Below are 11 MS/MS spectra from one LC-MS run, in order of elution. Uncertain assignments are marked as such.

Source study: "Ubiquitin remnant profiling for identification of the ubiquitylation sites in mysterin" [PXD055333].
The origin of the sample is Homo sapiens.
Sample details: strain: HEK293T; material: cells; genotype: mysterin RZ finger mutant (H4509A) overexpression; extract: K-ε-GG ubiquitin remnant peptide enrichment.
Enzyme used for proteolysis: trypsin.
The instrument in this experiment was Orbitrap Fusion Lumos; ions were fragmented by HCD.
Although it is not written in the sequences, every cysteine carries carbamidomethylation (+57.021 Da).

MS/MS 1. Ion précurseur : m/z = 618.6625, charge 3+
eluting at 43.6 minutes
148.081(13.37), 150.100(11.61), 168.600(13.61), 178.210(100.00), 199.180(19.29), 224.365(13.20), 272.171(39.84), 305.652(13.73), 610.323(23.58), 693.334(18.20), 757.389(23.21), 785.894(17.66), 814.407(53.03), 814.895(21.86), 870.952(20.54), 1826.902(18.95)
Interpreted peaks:
m/z 199.18: a2
m/z 272.17: y2
m/z 693.33: y11++
m/z 757.39: y6
m/z 814.41: y12++
m/z 870.95: y13++
Top candidate: LLK(+114.04)EQEIEDQKNPR, 0.90

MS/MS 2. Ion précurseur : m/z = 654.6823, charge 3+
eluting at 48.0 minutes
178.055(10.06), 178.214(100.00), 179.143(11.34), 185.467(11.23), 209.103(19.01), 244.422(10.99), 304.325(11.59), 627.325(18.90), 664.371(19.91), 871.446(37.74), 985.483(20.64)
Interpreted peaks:
m/z 209.10: b2
m/z 627.33: y7
m/z 664.37: b7
m/z 871.45: y9
m/z 985.48: y10
Top candidate: AHLGTALK(+114.04)ANPFGGASHAK, 0.90

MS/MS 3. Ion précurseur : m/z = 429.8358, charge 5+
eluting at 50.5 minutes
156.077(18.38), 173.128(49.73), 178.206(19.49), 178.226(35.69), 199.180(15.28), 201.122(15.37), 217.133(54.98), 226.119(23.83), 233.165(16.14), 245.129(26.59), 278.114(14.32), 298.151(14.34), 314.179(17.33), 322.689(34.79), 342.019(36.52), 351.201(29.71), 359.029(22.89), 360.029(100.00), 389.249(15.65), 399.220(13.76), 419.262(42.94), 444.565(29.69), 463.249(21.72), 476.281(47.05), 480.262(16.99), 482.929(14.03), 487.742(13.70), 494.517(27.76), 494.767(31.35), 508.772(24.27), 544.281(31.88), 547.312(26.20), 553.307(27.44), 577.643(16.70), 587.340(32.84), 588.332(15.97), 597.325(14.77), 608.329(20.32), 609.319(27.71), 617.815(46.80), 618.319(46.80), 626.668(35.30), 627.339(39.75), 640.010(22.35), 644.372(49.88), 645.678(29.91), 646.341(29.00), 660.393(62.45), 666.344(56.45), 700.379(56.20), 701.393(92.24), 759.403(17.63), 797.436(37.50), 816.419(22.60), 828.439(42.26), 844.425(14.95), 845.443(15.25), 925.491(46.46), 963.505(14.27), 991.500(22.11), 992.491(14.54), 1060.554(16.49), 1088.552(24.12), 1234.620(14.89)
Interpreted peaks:
m/z 351.20: y5++
m/z 389.25: y2
m/z 476.28: y3
m/z 609.32: y9-H2O++
m/z 618.32: y9++
m/z 645.68: y15+++
m/z 701.39: y5
m/z 816.42: y6
m/z 991.50: b16-NH3++
Top candidate: IPFIRPADQYKDPQSK(+114.04)K, 0.65; else IPFIRPADQYKDPQSKK(+114.04), 0.25

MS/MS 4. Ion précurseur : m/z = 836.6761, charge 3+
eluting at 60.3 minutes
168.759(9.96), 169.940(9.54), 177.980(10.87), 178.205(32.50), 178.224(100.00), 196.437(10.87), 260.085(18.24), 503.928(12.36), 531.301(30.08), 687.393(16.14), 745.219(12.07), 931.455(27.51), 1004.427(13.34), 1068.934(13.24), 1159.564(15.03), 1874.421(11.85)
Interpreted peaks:
m/z 260.09: b3
m/z 531.30: y4
m/z 687.39: y6
m/z 931.46: y8
m/z 1159.56: y10
Top candidate: DGSLEDDEDEEDDLDEGVGGK(+114.04)R, 0.60

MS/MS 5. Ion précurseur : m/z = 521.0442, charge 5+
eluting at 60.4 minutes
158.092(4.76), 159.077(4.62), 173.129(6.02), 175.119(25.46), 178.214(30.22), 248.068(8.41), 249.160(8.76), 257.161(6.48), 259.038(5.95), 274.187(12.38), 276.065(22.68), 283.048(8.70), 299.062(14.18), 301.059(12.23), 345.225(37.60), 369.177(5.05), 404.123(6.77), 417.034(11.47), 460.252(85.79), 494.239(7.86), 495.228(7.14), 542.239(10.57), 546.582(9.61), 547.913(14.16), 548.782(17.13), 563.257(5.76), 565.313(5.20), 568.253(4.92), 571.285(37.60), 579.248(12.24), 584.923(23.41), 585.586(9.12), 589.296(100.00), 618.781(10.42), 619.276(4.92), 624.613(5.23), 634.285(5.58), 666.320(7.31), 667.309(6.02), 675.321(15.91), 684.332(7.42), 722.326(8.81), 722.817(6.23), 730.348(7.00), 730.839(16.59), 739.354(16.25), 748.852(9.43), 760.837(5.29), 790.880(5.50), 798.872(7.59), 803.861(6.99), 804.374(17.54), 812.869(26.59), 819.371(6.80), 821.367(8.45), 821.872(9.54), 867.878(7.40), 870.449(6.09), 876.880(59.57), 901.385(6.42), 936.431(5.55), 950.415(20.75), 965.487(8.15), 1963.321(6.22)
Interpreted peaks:
m/z 158.09: y1-NH3
m/z 175.12: y1
m/z 248.07: a2
m/z 257.16: y2-NH3
m/z 274.19: y2
m/z 276.07: b2
m/z 345.23: y3
m/z 404.12: b3
m/z 460.25: y4
m/z 542.24: b12+++
m/z 571.29: y5-H2O
m/z 584.92: b13+++
m/z 589.30: y5
m/z 867.88: b13-H2O++
m/z 876.88: b13++
m/z 950.42: b14++
Top candidate: DCQLNAHK(+114.04)DHQYQFLEDAVR, 0.99

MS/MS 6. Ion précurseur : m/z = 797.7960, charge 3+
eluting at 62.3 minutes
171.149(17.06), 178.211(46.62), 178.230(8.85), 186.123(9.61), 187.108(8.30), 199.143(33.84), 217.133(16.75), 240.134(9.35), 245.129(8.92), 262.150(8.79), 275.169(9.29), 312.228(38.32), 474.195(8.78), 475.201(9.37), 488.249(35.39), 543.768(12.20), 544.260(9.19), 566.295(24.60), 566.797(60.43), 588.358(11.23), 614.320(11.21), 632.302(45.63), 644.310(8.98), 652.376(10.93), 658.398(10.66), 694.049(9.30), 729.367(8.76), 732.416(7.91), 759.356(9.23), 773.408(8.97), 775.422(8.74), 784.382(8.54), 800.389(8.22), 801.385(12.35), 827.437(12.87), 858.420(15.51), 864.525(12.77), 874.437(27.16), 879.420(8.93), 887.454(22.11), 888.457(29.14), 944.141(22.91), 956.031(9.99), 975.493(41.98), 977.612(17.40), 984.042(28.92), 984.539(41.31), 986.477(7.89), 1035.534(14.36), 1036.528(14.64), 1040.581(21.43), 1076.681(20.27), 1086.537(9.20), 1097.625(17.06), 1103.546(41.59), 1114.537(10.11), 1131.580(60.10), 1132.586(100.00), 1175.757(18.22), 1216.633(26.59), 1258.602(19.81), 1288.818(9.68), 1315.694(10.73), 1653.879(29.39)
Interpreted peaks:
m/z 171.15: a2
m/z 199.14: b2
m/z 240.13: int PAA
m/z 262.15: y2
m/z 312.23: b3
m/z 488.25: y4
m/z 543.77: y9-NH3++
m/z 632.30: y6
m/z 827.44: y15++
m/z 874.44: y7
m/z 975.49: y8
m/z 977.61: b11
m/z 984.04: y19++
m/z 984.54: y19++ 13C
m/z 1040.58: y20++
m/z 1076.68: b12
m/z 1086.54: y9-NH3
m/z 1103.55: y9
m/z 1175.76: b13
m/z 1216.63: y10
m/z 1288.82: b14
m/z 1315.69: y11
m/z 1653.88: y15
Top candidate: VVIIGAGKPAAVVLQTK(+114.04)GSPESR, 0.99

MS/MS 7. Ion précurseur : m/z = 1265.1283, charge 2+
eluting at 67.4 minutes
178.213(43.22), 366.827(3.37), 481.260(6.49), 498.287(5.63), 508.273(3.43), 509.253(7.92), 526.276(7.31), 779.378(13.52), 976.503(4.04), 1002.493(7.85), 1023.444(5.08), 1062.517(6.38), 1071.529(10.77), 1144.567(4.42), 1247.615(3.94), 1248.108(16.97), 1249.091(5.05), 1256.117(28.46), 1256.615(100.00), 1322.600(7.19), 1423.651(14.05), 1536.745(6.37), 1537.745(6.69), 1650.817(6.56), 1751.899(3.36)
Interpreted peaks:
m/z 508.27: b4-H2O
m/z 509.25: b4-NH3
m/z 526.28: b4
m/z 779.38: y7
m/z 976.50: b8-NH3
m/z 1002.49: y17++
m/z 1023.44: y9
m/z 1062.52: y18-NH3++
m/z 1144.57: y19++
m/z 1256.12: p-H2O++
m/z 1256.62: p-NH3++
m/z 1322.60: y11
m/z 1423.65: y12
m/z 1536.75: y13
m/z 1537.75: y13 13C
Top candidate: QLFHPEQLITGK(+114.04)EDAANNYAR, 0.90

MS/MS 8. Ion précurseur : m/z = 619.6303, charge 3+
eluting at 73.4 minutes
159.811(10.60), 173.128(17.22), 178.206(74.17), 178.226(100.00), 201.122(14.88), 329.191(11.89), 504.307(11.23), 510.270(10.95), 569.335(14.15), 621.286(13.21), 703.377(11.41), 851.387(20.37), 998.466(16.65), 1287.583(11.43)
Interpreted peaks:
m/z 173.13: a2
m/z 201.12: b2
m/z 329.19: y3
m/z 851.39: y7
m/z 998.47: y8
Top candidate: ISMADVK(+114.04)FSFQCPGR, 0.90

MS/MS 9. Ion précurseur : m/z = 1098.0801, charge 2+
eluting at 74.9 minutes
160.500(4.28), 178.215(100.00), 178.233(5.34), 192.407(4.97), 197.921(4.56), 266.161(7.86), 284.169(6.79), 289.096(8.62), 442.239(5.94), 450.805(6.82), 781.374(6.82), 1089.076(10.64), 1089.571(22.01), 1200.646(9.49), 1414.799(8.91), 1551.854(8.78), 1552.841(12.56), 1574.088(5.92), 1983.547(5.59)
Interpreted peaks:
m/z 266.16: y2-H2O
m/z 284.17: y2
m/z 289.10: b2
m/z 442.24: y4
m/z 781.37: b5
m/z 1089.08: p-H2O++
m/z 1089.57: p-NH3++
m/z 1200.65: y10
m/z 1414.80: y12
m/z 1551.85: y13
Top candidate: CQLK(+114.04)HTIALWQFLSAHK, 0.90

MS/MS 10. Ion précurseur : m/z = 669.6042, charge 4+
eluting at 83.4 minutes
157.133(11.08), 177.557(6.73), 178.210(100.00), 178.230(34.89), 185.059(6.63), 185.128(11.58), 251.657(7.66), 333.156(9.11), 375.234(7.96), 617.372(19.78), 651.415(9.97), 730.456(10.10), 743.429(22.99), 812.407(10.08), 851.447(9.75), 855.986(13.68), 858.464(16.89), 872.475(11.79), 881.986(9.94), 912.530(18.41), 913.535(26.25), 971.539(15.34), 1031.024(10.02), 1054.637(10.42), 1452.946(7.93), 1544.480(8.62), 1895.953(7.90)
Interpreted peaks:
m/z 333.16: b3
m/z 375.23: y3
m/z 617.37: y4
m/z 730.46: y5
m/z 1054.64: y8
Top candidate: FGQLGLNDENDRYVPNLLK(+114.04)SLR, 0.60

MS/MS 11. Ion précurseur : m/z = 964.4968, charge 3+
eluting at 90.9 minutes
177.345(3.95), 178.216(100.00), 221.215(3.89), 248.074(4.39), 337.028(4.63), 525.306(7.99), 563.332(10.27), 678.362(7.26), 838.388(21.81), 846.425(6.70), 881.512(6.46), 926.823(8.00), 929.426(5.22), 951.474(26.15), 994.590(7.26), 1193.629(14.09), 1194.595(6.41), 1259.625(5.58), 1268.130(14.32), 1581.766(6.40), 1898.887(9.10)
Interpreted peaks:
m/z 525.31: int PSNLL
m/z 563.33: y5
m/z 678.36: y6
m/z 838.39: y7
m/z 881.51: b8
m/z 951.47: y8
m/z 994.59: b9
m/z 1193.63: y9
m/z 1259.63: y21-NH3++
m/z 1268.13: y21++
m/z 1581.77: y12
Top candidate: DLKPSNLLLNTTCDLK(+114.04)ICDFGLAR, 0.45; else DLKPSNLLINTTCDLK(+114.04)ICDFGLAR, 0.45